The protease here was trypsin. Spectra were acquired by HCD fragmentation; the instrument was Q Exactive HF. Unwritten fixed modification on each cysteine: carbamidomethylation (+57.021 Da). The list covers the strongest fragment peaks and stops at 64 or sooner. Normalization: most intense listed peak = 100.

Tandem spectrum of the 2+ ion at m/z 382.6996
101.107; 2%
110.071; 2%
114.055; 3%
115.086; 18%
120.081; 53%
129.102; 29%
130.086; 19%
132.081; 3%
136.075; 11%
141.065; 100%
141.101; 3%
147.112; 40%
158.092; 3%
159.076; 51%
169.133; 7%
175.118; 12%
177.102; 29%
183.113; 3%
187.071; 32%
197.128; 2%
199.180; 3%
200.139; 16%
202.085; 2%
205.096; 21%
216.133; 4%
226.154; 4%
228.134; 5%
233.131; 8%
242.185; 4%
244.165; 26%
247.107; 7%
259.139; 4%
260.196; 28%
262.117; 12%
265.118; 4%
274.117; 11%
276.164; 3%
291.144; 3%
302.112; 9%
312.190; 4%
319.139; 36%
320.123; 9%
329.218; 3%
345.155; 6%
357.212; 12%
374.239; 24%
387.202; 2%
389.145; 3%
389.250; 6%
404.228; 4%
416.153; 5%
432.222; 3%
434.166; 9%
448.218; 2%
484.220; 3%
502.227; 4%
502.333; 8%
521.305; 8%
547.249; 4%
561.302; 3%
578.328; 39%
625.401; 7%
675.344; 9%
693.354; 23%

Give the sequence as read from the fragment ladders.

Charge 2+ and m/z 382.6996 put the neutral mass of the precursor at 763.385 Da.

For the y series, read from the C-terminus and start from water plus a proton (19.018):
y1 147.112: +128.094 = K
y2 260.196: +113.084 = L/I
y3 374.239: +114.043 = N
y4 521.305: +147.066 = F
y5 578.328: +57.023 = G
y6 693.354: +115.026 = D
MH+ - last y ion: 71.04 = A

For the matched peptide, ADGFNLK, the calculated mass is 763.386 Da. These steps cannot tell L from I.

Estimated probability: 0.99
Matched peaks: 101.107 -> imm. K; 120.081 -> imm. F; 129.102 -> y1-H2O; 130.086 -> y1-NH3; 147.112 -> y1; 159.076 -> a2; 177.102 -> int(GF-CO); 187.071 -> b2; 200.139 -> int(NL-CO); 205.096 -> int(GF); 228.134 -> int(NL); 242.185 -> y2-H2O; 260.196 -> y2; 262.117 -> int(FN); 319.139 -> int(GFN); 320.123 -> int(DGF); 357.212 -> y3-NH3; 374.239 -> y3; 432.222 -> int(GFNL); 434.166 -> int(DGFN); 521.305 -> y4; 561.302 -> y5-NH3; 578.328 -> y5; 675.344 -> y6-H2O; 693.354 -> y6